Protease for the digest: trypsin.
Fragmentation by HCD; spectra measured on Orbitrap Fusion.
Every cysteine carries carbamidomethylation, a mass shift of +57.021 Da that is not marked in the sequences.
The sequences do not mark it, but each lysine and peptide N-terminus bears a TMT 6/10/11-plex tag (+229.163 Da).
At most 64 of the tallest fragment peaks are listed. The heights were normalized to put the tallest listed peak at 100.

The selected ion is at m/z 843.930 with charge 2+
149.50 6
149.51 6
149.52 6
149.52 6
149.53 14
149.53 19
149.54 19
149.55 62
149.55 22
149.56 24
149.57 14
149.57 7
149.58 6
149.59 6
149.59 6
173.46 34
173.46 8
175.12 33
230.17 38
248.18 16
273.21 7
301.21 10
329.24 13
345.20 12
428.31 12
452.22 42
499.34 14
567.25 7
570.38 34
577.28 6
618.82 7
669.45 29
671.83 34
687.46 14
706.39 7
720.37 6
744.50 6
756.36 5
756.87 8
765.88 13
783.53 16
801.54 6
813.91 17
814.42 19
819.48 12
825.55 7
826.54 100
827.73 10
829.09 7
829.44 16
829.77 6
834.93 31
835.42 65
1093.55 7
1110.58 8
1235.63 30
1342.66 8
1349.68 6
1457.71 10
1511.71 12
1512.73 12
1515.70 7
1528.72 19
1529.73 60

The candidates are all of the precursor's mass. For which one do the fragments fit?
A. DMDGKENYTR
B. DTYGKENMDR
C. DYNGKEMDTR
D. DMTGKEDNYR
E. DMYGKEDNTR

Candidate D, DMTGKEDNYR.

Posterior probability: 0.99
Ions assigned: 175.12 (y1), 230.17 (whole tag), 345.20 (b1), 452.22 (y3), 567.25 (y4), 577.28 (b3), 671.83 (y9++), 756.87 (b9++), 834.93 (precursor-H2O++), 835.42 (precursor-NH3++), 1093.55 (y7-NH3), 1110.58 (y7), 1235.63 (b7), 1342.66 (y9), 1349.68 (b8), 1512.73 (b9)